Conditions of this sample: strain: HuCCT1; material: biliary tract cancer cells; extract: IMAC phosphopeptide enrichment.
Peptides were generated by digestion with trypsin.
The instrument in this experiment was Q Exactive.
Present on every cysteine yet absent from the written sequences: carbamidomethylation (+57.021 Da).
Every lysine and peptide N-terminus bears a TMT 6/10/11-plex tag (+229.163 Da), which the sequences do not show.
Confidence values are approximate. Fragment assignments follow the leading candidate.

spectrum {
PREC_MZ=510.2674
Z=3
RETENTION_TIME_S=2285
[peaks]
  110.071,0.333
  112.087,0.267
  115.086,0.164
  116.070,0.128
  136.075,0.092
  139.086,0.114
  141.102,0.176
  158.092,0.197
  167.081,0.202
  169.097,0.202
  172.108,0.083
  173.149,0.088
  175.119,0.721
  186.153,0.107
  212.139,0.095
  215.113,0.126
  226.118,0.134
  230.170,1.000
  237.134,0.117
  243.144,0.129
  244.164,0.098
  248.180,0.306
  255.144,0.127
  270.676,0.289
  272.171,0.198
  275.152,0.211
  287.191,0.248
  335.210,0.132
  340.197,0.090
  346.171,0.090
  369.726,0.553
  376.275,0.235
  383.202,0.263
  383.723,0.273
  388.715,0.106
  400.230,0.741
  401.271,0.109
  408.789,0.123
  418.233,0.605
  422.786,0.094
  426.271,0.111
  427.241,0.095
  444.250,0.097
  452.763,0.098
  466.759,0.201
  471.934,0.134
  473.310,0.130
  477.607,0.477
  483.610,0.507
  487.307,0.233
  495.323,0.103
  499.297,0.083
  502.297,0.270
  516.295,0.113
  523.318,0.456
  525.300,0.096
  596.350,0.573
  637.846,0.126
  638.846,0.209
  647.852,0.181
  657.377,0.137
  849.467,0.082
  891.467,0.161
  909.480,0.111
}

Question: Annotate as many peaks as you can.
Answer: {"175.119": "y1", "400.230": "y4", "499.297": "y5", "596.350": "y6", "287.191": "b1", "270.676": "b3^2", "383.723": "b5^2", "158.092": "y1-NH3", "215.113": "y2-NH3", "383.202": "y4-NH3", "891.467": "y9-H3PO4", "523.318": "b3-NH3", "418.233": "b6-H3PO4^2", "466.759": "b7-H3PO4^2", "516.295": "b8-H3PO4^2", "477.607": "parent-H3PO4^3", "226.118": "internal PAG", "112.087": "imm R-NH3", "230.170": "whole tag"}

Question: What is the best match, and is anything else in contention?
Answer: GPRPES[+79.9663]PVPAGR
Chance of being right: 99%